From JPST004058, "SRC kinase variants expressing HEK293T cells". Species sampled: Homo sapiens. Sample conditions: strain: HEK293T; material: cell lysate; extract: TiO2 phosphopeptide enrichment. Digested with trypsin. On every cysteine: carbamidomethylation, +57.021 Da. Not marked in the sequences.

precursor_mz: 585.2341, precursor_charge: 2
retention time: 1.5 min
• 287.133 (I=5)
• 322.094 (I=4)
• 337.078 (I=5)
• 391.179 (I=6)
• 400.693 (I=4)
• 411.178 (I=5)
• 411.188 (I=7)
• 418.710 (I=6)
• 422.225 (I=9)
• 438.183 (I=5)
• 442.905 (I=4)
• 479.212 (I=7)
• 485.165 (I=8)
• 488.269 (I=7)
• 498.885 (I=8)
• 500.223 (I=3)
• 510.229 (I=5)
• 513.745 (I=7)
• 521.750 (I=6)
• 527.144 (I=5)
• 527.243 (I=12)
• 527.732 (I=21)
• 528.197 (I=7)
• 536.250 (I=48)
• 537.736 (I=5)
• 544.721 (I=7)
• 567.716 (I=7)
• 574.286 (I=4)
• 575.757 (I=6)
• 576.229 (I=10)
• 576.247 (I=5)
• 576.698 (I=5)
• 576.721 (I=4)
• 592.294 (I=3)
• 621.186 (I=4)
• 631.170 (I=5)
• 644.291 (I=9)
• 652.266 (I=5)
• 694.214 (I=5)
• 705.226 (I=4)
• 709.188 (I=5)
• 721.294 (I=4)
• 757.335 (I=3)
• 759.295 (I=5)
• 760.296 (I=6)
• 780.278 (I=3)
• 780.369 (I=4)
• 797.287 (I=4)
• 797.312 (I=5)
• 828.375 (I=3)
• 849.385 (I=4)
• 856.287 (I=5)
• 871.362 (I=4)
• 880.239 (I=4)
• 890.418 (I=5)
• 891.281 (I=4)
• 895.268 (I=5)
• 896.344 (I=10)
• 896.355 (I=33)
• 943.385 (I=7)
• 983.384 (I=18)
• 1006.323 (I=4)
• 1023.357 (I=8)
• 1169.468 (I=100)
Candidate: WSHS[+79.9663]DSDKK
Conf.: 80%
Competing matches: WSHSDS[+79.9663]DKK [20%]
Positional isomers that this scan does not fully resolve.
Protein: Corepressor interacting with RBPJ 1 (CIR1, Q86X95)
Residues: 350-358
Species: Homo sapiens
Peak labels, taking the likeliest candidate:
b3 411.178
precursor-H3PO4^2+ 536.250
y5-H2O 574.286
precursor-H2O^2+ 576.229
precursor-NH3^2+ 576.721
y5 592.294
y6 759.295
b7-H3PO4 797.287
b7 895.268
y7 896.355
y8 983.384
b8-NH3 1006.323
b8 1023.357
precursor 1169.468